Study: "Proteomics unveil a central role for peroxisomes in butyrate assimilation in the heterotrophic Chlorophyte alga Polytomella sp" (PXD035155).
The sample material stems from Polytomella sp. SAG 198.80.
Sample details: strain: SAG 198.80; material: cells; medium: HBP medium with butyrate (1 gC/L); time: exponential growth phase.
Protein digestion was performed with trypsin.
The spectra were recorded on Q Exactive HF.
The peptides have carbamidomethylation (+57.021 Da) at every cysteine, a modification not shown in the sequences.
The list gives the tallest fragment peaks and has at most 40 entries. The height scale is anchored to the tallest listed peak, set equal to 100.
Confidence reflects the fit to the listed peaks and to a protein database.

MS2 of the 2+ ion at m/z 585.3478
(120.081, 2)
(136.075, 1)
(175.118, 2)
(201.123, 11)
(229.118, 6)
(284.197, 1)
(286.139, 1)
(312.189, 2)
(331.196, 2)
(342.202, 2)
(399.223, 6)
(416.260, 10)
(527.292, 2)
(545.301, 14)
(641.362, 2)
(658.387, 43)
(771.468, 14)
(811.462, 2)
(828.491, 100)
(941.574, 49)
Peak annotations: 175.118 [y1 +R] | 416.260 [y4 +GAI] | 545.301 [y5 +E] | 658.387 [y6 +L] | 771.468 [y7 +I] | 828.491 [y8 +G] | 941.574 [y9 +I] | 229.118 [b2 +DI] | 342.202 [b3 +I] | 399.223 [b4 +G] | 527.292 [y5-H2O] | 641.362 [y6-NH3] | 201.123 [a2] | 284.197 [int IIG]
Top hit: DIIGILEGAIR
Confidence in the match: 0.99
Formula: C52H92N14O16
Calculated monoisotopic mass: 1168.6816 Da
Mass error: -0.4 ppm
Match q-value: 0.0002
Protein match: Uncharacterized protein (PPAR00522_LOCUS17685, A0A7S0VJG3)